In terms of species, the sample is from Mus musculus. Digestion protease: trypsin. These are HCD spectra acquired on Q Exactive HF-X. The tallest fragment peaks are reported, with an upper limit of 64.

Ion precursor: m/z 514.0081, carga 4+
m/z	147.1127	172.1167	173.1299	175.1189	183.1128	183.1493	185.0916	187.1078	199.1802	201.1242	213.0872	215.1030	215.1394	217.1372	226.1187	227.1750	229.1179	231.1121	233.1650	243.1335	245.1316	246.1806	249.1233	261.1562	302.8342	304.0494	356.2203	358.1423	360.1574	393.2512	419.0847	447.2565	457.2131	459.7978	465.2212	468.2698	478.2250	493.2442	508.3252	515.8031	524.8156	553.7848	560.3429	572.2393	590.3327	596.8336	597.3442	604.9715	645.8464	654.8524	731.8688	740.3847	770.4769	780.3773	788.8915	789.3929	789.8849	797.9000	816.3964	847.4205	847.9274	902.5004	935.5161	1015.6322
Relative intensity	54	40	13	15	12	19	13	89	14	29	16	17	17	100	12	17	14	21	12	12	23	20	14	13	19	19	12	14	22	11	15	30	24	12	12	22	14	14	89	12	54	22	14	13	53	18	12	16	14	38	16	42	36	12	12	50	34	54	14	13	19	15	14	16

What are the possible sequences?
{"MLDVDGNEMIERKEFVK": "almost certain"}

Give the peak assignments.
147.1127 -> y1+; 246.1806 -> y2+; 393.2512 -> y3+; 935.5161 -> y7+; 468.2698 -> y7++; 524.8156 -> y8++; 590.3327 -> y9++; 654.8524 -> y10++; 740.3847 -> y12++; 797.9000 -> y13++; 847.4205 -> y14++; 245.1316 -> b2+; 360.1574 -> b3+; 515.8031 -> y8-H2O++; 645.8464 -> y10-H2O++; 731.8688 -> y12-NH3++; 788.8915 -> y13-H2O++; 789.3929 -> y13-NH3++; 217.1372 -> a2+; 187.1078 -> int DV-CO; 201.1242 -> int LD-CO; 215.1030 -> int DV; 215.1394 -> int IE-CO; 229.1179 -> int LD; 243.1335 -> int IE; 847.9274 -> y14++ 13C

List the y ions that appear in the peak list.
y1, y2, y3, y7, y8, y9, y10, y12, y13 and y14.

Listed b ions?
b2 and b3.

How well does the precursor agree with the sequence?
Expected m/z 514.0078; deviation +0.6 ppm.

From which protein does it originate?
Calcium uptake protein 2, mitochondrial (Micu2, Q8CD10), residues 180 to 196.